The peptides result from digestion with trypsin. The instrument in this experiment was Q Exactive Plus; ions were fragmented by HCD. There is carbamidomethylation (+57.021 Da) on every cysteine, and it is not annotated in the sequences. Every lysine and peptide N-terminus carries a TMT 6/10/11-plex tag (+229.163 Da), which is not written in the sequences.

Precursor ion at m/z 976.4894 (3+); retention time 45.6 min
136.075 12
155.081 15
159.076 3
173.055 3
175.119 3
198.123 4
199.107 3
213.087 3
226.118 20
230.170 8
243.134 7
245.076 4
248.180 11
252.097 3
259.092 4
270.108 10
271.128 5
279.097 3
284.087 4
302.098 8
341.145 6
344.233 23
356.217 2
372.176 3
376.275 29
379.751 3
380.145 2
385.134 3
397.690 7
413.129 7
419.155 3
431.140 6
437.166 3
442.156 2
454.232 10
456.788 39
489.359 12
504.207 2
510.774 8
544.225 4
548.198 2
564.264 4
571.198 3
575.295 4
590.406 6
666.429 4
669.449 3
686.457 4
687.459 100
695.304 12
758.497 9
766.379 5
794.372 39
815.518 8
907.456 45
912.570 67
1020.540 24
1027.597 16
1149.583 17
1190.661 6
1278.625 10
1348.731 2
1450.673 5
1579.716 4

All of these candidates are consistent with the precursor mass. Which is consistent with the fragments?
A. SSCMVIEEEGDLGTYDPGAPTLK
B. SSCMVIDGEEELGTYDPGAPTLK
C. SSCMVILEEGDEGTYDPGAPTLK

Best fit: C
Matched ions (b and y): 18 for A, 18 for B and 22 for C.

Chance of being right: 0.99
Labelled peaks: 376.275 is y1, 489.359 is y2, 590.406 is y3, 687.459 is y4, 344.233 is y4²⁺, 758.497 is y5, 379.751 is y5²⁺, 815.518 is y6, 912.570 is y7, 456.788 is y7²⁺, 1027.597 is y8, 1190.661 is y9, 1348.731 is y11, 564.264 is b3, 695.304 is b4, 794.372 is b5, 907.456 is b6, 1020.540 is b7, 1149.583 is b8, 1278.625 is b9, 1450.673 is b11, 1579.716 is b12, 669.449 is y4-H2O, 766.379 is a5, 155.081 is int(PG), 159.076 is int(GT), 173.055 is int(GD), 199.107 is int(PT), 213.087 is int(DP), 226.118 is int(PGA), 243.134 is int(LE), 245.076 is int(DE), 259.092 is int(EE), 270.108 is int(DPG), 279.097 is int(YD), 284.087 is int(EGD-H2O), 302.098 is int(EGD), 341.145 is int(DPGA), 356.217 is int(ILE), 372.176 is int(LEE), 380.145 is int(TYD), 431.140 is int(EEGD), 437.166 is int(GTYD), 136.075 is imm(Y), 230.170 is cleaved tag